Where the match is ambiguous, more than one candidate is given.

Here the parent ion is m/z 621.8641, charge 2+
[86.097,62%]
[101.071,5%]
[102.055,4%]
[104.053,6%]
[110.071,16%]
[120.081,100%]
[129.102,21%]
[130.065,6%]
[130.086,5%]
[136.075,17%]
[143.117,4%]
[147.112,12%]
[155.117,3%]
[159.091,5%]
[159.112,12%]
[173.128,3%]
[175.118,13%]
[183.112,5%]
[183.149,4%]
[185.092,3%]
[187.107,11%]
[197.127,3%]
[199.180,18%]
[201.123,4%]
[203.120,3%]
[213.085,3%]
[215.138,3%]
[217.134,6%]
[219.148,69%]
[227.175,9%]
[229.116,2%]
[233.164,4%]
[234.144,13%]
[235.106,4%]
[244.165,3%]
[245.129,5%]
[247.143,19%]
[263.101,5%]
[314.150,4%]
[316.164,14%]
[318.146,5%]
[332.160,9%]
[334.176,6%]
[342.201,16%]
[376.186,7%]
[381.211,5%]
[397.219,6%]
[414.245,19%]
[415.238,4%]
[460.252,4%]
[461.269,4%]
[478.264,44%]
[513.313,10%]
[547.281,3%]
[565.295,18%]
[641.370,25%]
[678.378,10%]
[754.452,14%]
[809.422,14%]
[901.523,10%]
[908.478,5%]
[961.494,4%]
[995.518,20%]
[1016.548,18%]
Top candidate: LLDFIQVPAAR
Estimated confidence: 0.99
Other possibilities: n/a
Modifications: none | Share of listed intensity explained: 45% | Bond coverage: 7 of 10 | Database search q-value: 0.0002 | Neutral mass: 1241.714 Da | Residues whose order the peaks leave open: P8-A10
Peak assignments: 86.097 is Imm-L/I, 101.071 is Imm-Q, 120.081 is Imm-F, 175.118 is y1, 197.127 is VP internal, 199.180 is a2, 201.123 is LD-CO internal, 227.175 is b2, 229.116 is LD internal, 235.106 is DF-CO internal, 263.101 is DF internal, 342.201 is b3, 376.186 is LDF internal, 397.219 is y4-NH3, 414.245 is y4, 513.313 is y5, 641.370 is y6, 754.452 is y7, 901.523 is y8, 1016.548 is y9

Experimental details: Species listed for the study: Aedes aegypti and Dengue virus. Cleaved with trypsin.